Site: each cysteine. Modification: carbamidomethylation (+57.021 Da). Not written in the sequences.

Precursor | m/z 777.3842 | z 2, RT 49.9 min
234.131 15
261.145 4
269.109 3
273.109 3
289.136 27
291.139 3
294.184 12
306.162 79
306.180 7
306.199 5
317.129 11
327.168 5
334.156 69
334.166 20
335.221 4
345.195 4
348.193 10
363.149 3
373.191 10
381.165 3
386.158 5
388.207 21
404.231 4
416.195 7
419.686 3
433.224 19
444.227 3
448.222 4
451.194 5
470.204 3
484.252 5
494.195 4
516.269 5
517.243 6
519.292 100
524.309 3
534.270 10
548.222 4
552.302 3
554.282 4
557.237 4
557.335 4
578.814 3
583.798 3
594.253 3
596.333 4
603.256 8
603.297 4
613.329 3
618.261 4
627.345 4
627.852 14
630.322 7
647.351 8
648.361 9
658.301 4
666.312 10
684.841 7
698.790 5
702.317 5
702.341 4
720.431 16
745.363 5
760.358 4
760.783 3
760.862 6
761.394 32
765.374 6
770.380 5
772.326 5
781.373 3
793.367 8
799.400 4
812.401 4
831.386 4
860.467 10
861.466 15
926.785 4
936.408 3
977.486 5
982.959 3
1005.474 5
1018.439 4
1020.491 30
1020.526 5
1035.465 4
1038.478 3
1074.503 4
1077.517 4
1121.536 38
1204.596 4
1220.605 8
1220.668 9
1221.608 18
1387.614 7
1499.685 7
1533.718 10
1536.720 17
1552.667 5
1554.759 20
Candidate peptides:
1. WFVTCVNQPQFK	99%
Mods: only the fixed ones
Formula: C73H104N18O18S
Theoretical neutral mass: 1552.7497 Da
Observed mass: 1552.754 Da
Annotated peaks: {"y_2+": 294.18, "y_4+": 519.29, "y_5+": 647.35, "y_6+": 761.39, "y_7+": 860.47, "y_8+": 1020.49, "y_9+": 1121.54, "y_10+": 1220.61, "b_2+": 334.16, "b_3+": 433.22, "b_4+": 534.27, "b_6+": 793.37, "b_8+": 1035.47, "y_3-H2O+": 404.23, "y_5-NH3+": 630.32, "b_8-NH3+": 1018.44, "a_2+": 306.16, "a_6+": 765.37, "internal FVT": 348.19}

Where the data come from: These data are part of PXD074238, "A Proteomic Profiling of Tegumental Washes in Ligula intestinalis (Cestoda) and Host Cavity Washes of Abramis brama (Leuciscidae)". Experimental condition: extract: PBS wash with protease inhibitors. Protease: trypsin. Spectra were acquired on timsTOF Pro.